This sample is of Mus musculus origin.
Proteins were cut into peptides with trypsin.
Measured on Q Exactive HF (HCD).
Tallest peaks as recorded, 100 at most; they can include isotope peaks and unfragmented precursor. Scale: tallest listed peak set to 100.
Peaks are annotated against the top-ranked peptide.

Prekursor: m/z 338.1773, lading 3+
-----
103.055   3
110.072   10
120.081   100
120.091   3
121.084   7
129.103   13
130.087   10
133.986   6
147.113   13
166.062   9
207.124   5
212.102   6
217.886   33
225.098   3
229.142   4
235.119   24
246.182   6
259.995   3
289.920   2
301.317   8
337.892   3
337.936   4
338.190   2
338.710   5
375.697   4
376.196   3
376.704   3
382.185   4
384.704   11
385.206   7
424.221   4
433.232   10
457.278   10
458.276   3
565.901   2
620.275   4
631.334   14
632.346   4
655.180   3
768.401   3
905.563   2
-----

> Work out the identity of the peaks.
* 147.11 = y1 +K
* 246.18 = y2 +V
* 457.28 = y4 +PN
* 229.14 = y4++
* 768.40 = y7 +HSS
* 384.70 = y7++
* 433.23 = y8++ +P
* 382.19 = b3 +FPH
* 129.10 = y1-H2O
* 130.09 = y1-NH3
* 375.70 = y7-H2O++
* 424.22 = y8-H2O++
* 207.12 = PH-CO internal
* 212.10 = PN internal
* 225.10 = HS internal
* 235.12 = PH internal
* 620.28 = PHSSPN internal
* 110.07 = immonium H
* 120.08 = immonium F
* 121.08 = immonium F iso1
* 376.20 = y7-H2O++ iso1
* 385.21 = y7++ iso1
* 458.28 = y4 iso1

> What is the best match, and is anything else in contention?
1. FPHSSPNVK (high, 99%)

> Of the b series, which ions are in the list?
b3.

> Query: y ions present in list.
y1, y2, y4, y7 and y8.

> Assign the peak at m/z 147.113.
The peak at m/z 147.113 is the ion y1, which here means the last residue (K), charge 1+.

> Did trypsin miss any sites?
None.